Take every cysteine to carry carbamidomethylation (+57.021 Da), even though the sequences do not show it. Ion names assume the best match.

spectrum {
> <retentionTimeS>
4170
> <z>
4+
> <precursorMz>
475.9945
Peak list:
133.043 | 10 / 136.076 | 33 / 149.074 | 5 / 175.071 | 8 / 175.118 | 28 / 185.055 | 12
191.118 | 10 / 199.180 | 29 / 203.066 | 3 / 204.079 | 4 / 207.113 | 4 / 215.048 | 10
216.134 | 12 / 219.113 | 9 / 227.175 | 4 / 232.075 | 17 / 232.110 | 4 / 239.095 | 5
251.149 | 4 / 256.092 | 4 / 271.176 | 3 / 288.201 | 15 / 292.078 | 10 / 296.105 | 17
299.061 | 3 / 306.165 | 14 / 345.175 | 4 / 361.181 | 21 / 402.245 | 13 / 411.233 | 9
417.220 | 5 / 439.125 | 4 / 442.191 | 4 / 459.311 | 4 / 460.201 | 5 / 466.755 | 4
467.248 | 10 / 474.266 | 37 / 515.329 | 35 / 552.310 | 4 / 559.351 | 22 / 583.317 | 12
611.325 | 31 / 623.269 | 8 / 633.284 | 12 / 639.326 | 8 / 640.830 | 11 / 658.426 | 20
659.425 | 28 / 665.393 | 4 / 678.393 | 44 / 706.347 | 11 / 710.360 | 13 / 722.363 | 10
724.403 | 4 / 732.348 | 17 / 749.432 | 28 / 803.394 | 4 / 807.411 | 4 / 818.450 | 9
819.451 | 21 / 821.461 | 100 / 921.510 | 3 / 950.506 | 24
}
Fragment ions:
mz,ion
175.118,y1 +R
361.181,y3 +GE
474.266,y4 +L
611.325,y5 +H
306.165,y5²⁺
724.403,y6 +I
821.461,y7 +P
411.233,y7²⁺
950.506,y8 +E
583.317,y10²⁺ +SK
640.830,y11²⁺ +D
722.363,y12²⁺ +Y
227.175,b2 +LL
199.180,a2
175.071,int. DS-CO
185.055,int. DS-H2O
203.066,int. DS
204.079,int. AC-CO
216.134,int. SK
232.075,int. AC
251.149,int. IH
345.175,int. SKE
439.125,int. CYD
460.201,int. DSKE
133.043,immonium C(cam)
136.076,immonium Y
Best match: LLACYDSKEPIHLGER
Chance of being right: 99%
Chemical formula: C83H133N23O26S; Calculated monoisotopic mass: 1899.9513 Da; Mass error: -1.3 ppm; Intensity explained: 51%; Bond coverage: 11 of 15; Measured neutral mass: 1899.949 Da

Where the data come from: Organism: Mytilus edulis. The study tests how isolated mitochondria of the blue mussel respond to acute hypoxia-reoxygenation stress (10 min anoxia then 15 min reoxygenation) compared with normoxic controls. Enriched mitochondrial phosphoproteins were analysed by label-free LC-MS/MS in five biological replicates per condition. The sample: material: digestive gland mitochondria; extract: phosphoprotein enrichment; treatment: normoxic control. Proteolysis was carried out with trypsin. The spectra were recorded on Q Exactive.